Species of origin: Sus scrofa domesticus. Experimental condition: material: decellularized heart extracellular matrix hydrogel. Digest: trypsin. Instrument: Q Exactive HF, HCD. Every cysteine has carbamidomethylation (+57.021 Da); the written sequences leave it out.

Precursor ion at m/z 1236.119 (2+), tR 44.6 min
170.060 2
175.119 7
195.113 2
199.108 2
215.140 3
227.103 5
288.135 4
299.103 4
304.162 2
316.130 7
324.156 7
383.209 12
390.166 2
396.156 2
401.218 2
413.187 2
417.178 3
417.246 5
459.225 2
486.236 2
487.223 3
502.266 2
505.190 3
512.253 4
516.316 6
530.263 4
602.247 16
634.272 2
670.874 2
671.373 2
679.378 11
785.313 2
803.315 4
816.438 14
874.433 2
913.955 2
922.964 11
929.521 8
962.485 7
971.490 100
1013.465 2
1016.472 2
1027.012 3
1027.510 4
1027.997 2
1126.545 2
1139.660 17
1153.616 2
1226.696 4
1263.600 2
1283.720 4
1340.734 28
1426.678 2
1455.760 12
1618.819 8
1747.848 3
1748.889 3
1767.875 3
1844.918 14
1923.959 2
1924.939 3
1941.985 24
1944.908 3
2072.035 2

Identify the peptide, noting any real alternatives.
{"LTWEPPEYDGGSPILHYVLER": 0.99}

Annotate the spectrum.
mz,ion
175.119,y1
195.113,PP internal
199.108,EP-CO internal
215.140,b2
227.103,EP internal
288.135,TW internal
304.162,y2
316.130,WE internal
324.156,EPP internal
383.209,b3-H2O
390.166,PEY internal
401.218,b3
417.178,TWE internal
417.246,y3
487.223,PPEY internal
502.266,a4
505.190,PEYD internal
512.253,b4-H2O
516.316,y4
530.263,b4
602.247,PPEYD internal
670.874,y12^2+
671.373,y12^2+ 13C
679.378,y5
816.438,y6
874.433,y15^2+
913.955,y16-H2O^2+
922.964,y16^2+
929.521,y7
962.485,y17-H2O^2+
971.490,y17^2+
1016.472,b8
1027.012,y18-H2O^2+
1027.510,y18-H2O^2+ 13C
1027.997,b18^2+
1139.660,y9
1226.696,y10
1283.720,y11
1340.734,y12
1455.760,y13
1618.819,y14
1844.918,y16
1923.959,y17-H2O
1924.939,y17-NH3
1941.985,y17

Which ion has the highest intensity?
The identity of the m/z 971.490 peak is y17^2+: the last 17 residues (PPEYDGGSPILHYVLER), charge 2+.

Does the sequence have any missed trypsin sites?
None were missed.

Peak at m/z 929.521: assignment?
At m/z 929.521: y7, corresponding to the last 7 residues (LHYVLER), charge 1+.